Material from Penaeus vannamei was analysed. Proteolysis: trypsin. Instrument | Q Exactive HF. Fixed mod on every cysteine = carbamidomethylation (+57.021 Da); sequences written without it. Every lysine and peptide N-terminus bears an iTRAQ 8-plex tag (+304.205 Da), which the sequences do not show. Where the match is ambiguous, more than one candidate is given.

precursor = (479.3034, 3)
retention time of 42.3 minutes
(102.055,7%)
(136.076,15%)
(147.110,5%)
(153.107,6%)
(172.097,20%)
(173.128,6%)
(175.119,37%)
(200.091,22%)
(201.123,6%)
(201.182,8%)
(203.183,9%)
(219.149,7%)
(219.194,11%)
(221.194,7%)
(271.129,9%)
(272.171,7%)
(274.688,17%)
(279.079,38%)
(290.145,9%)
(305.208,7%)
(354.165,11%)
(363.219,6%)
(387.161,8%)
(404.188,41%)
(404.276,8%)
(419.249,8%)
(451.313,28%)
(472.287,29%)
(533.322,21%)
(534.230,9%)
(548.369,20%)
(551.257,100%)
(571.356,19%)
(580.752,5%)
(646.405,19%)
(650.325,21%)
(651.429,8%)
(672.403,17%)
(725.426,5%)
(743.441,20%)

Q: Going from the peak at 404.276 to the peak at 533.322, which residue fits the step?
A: Observed difference: 129.046. Matching residue: glutamate (E). Residue mass: 129.043.

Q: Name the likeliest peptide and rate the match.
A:
- VELLEPK (prob. 90%)

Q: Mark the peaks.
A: 451.313 (y1) | 548.369 (y2) | 274.688 (y2^2+) | 404.276 (b1) | 533.322 (b2) | 646.405 (b3) | 102.055 (immonium E)